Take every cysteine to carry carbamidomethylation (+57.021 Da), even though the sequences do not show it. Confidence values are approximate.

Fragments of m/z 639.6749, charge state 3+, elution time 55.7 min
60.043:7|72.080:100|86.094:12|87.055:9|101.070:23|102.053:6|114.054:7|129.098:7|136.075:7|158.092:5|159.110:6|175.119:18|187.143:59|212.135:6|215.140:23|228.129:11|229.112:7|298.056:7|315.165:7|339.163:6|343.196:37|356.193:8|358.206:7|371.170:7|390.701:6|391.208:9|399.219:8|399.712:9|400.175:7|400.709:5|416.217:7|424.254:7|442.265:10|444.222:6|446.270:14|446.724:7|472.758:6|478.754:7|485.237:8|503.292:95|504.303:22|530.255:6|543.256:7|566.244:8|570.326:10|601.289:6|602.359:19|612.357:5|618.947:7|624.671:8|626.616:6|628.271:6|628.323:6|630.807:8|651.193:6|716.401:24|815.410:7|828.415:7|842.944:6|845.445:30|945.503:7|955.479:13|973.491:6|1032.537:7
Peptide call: TIQVQSTGASVENVGSLAR (confidence 0.99)
Modified residues: none
Calculated monoisotopic mass: 1915.9963 Da
Bonds covered: 11 of 18
Protein: C4-dicarboxylate ABC transporter substrate-binding protein (imp, I3R8S8)
Protein's organism: Haloferax mediterranei
Order taken from the database: T1-I2, S6-S10, S16-A18
Peak assignments:
- S immonium, 60.043
- V immonium, 72.080
- L/I immonium, 86.094
- N immonium, 87.055
- Q immonium, 101.070
- E immonium, 102.053
- y_1-NH3, 158.092
- y_1, 175.119
- a_2, 187.143
- b_2, 215.140
- VQS internal, 315.165
- b_3, 343.196
- QVQ internal, 356.193
- b_4-H2O, 424.254
- b_4, 442.265
- y_4, 446.270
- y_9^2, 472.758
- y_5, 503.292
- b_5, 570.326
- y_6, 602.359
- y_7, 716.401
- y_8-NH3, 828.415
- y_8, 845.445
- b_10-H2O, 955.479
- b_10, 973.491

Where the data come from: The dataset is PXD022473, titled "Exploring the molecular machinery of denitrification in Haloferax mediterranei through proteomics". Organism of origin: Haloferax mediterranei ATCC 33500. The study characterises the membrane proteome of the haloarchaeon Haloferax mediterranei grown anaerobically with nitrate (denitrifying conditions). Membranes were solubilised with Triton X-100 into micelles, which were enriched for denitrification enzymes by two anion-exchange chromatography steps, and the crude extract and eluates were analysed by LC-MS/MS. Sample conditions: strain: R-4 (ATCC 33500); material: membrane fraction (detergent micelles); genotype: wild type; treatment: anaerobic with 50 mM nitrate (denitrifying); time: 6 days anaerobic incubation; medium: 20% salt water with 0.5% yeast extract; extract: Triton X-100 solubilised membrane proteins; method: reversed-phase peptide LC, positive ESI QTOF, Auto MS/MS. Enzymatic digestion was performed using trypsin. For these spectra the fragmentation method was CID.